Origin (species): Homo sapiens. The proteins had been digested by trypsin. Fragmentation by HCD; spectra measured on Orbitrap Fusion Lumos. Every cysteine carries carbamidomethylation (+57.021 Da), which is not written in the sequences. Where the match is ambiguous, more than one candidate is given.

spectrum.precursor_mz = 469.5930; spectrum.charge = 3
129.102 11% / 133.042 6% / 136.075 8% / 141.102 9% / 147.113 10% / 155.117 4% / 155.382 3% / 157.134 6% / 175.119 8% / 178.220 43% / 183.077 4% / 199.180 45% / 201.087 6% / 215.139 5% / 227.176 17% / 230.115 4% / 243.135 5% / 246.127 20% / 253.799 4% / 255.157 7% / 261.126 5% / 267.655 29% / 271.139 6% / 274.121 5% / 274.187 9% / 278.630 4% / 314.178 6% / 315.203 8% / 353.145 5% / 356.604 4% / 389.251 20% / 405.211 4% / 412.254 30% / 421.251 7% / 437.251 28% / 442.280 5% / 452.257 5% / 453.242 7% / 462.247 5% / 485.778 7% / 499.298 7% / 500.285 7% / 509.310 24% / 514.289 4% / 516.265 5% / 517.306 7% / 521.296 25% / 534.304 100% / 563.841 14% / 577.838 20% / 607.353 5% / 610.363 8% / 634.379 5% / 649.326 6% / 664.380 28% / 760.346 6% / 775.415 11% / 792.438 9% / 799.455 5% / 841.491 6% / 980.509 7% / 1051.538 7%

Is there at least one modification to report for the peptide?
The answer is yes: a diglycine remnant of ubiquitin on K10.

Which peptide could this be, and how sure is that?
LLEASTQFQK[GG]K, 99%

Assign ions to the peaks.
147.113 is y1, 389.251 is y2, 517.306 is y3, 664.380 is y4, 792.438 is y5, 980.509 is y7, 1051.538 is y8, 227.176 is b2, 514.289 is b5, 129.102 is y1-H2O, 499.298 is y3-H2O, 500.285 is y3-NH3, 775.415 is y5-NH3, 199.180 is a2

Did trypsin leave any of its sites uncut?
The peptide contains none.